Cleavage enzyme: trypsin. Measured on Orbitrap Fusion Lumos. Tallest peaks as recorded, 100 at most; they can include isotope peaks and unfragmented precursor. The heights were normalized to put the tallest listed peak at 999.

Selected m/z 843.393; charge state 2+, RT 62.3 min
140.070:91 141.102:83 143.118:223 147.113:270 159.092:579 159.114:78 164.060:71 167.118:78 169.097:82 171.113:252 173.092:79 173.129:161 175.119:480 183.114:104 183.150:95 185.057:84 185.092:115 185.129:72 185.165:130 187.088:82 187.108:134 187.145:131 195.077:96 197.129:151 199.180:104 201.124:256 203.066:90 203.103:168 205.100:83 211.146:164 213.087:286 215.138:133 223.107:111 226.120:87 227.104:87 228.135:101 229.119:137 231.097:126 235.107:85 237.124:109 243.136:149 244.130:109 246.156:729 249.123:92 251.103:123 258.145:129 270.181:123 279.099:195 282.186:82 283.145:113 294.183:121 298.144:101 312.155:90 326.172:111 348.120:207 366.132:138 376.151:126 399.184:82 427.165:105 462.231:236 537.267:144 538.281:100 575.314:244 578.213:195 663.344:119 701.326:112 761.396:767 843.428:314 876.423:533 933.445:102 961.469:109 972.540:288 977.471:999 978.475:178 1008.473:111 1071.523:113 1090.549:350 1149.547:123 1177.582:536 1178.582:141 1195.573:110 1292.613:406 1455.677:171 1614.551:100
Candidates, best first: {"ETYN(deam)SLTN(deam)WLTDAR": "99%"}
Mods: deamidation on N4 and deamidation on N8; Chemical formula: C73H108N18O28; Theoretical neutral mass: 1684.7580 Da; Share of listed intensity explained: 60%; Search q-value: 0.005; Order taken from the database: E1-T2, T11-D12
Assigned peaks:
* 175.119 = y1
* 246.156 = y2
* 462.231 = y4
* 575.314 = y5
* 761.396 = y6
* 876.423 = y7
* 977.471 = y8
* 1090.549 = y9
* 1177.582 = y10
* 1292.613 = y11
* 1455.677 = y12
* 231.097 = b2
* 537.267 = y9-NH3^2+
* 213.087 = b2-H2O
* 376.151 = b3-H2O
* 578.213 = b5-H2O
* 203.103 = a2
* 173.129 = internal SL-CO
* 183.114 = internal SL-H2O
* 185.057 = internal N(deam)S-H2O
* 187.145 = internal LT-CO
* 197.129 = internal LT-H2O
* 201.124 = internal SL
* 203.066 = internal N(deam)S
* 215.138 = internal LT
* 251.103 = internal YN(deam)-CO
* 279.099 = internal YN(deam)
* 348.120 = internal YN(deam)S-H2O
* 366.132 = internal YN(deam)S
* 159.092 = immonium W
* 978.475 = y8 13C
* 1178.582 = y10 13C